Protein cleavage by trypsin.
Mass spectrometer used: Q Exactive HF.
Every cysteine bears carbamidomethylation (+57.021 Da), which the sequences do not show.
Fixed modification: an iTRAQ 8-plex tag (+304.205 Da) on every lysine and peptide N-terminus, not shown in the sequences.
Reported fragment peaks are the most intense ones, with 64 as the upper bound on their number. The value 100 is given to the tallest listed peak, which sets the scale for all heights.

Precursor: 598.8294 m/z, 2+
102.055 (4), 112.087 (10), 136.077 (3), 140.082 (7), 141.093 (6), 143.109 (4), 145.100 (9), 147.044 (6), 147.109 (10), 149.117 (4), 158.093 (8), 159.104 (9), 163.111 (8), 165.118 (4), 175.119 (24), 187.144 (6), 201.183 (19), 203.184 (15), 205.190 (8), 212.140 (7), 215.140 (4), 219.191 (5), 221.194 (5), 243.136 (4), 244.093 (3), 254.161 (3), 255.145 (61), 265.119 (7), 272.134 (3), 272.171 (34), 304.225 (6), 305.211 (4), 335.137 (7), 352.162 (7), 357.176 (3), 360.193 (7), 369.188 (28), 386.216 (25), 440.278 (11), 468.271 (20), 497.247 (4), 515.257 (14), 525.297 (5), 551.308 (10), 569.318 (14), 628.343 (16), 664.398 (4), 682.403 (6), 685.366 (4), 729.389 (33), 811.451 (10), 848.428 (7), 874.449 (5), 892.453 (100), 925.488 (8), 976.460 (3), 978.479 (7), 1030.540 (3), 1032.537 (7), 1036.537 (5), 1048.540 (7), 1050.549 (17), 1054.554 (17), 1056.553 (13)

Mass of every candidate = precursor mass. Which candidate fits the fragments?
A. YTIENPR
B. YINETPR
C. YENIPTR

Result: A, YTIENPR.

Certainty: very strong
Annotated peaks: 255.15 (y2-NH3) | 272.17 (y2) | 729.39 (y6) | 369.19 (y3-NH3) | 386.22 (y3) | 175.12 (y1) | 468.27 (b1) | 628.34 (y5) | 515.26 (y4) | 569.32 (b2) | 440.28 (a1) | 112.09 (immonium R-NH3) | 551.31 (b2-H2O) | 811.45 (b4) | 158.09 (y1-NH3) | 925.49 (b5) | 187.14 (internal-TI-CO) | 682.40 (b3) | 102.06 (immonium E) | 215.14 (internal-TI) | 243.14 (internal-IE) | 305.21 (whole tag) | 664.40 (b3-H2O) | 497.25 (y4-H2O) | 254.16 (y2-H2O) | 136.08 (immonium Y) | 357.18 (internal-IEN) | 244.09 (internal-EN)